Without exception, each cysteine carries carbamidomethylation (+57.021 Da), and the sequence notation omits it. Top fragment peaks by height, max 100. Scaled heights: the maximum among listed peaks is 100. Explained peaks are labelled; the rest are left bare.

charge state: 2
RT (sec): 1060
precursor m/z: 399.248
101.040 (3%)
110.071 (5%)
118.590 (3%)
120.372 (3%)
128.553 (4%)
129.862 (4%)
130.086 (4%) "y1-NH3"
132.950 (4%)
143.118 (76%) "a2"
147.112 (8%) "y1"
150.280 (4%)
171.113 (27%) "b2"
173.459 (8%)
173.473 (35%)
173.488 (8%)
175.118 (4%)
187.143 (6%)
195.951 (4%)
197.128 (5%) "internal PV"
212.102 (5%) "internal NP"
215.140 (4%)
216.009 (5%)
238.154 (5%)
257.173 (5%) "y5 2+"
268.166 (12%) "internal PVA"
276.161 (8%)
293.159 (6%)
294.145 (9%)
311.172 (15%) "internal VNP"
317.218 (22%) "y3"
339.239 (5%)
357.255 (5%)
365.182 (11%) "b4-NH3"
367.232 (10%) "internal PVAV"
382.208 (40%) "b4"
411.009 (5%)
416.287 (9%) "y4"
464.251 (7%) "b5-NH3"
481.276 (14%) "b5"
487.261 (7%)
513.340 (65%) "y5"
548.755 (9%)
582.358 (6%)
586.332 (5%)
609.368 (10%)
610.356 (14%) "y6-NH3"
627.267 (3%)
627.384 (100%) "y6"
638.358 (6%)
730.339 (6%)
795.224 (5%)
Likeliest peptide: AVNPVAVK [0.98]
PTMs: none | Molecular formula: C36H64N10O10 | Calculated mass: 796.4807 Da | Explained intensity: 69% | Backbone bonds with an ion: 5 of 7 | Protein match: Elongation factor 3 (tef3, B6K119) | Protein positions: 126-133 | Protein's organism: Schizosaccharomyces japonicus

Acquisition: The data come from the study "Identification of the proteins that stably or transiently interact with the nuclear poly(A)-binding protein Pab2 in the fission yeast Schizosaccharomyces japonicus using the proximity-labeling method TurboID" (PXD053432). Sample origin: Schizosaccharomyces japonicus. Experimental condition: material: vegetative cells; genotype: Pab2-TurboID fusion; treatment: bait: Pab2-TurboID proximity labeling; extract: streptavidin enrichment of biotinylated proteins. Protease for the digest: trypsin. The instrument in this experiment was Orbitrap Fusion; ions were fragmented by HCD.